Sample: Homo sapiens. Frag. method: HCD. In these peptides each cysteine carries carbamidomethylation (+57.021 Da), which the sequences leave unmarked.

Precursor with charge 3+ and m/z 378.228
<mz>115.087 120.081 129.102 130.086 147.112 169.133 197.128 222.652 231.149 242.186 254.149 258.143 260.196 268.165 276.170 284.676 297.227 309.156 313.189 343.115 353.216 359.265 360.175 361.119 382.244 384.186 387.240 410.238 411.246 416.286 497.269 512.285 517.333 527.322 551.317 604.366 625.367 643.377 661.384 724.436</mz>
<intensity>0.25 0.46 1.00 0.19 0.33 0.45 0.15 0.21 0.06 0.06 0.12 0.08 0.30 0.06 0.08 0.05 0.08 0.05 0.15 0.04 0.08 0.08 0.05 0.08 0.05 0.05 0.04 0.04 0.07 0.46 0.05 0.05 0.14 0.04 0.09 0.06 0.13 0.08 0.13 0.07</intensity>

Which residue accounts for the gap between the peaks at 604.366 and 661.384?
The step is 57.018; glycine (G) has residue mass 57.021 and matches it.

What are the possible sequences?
FKPVGSTGVIK
Reliability: 99%

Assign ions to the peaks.
120.081 immonium F
129.102 y1-H2O
130.086 y1-NH3
147.112 y1
242.186 y2-H2O
254.149 PVG internal
258.143 TGV internal
260.196 y2
276.170 b2
359.265 y3
382.244 KPVG internal
416.286 y4
512.285 b5-NH3
517.333 y5
604.366 y6
643.377 y7-H2O
661.384 y7

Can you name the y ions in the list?
y1, y2, y3, y4, y5, y6 and y7.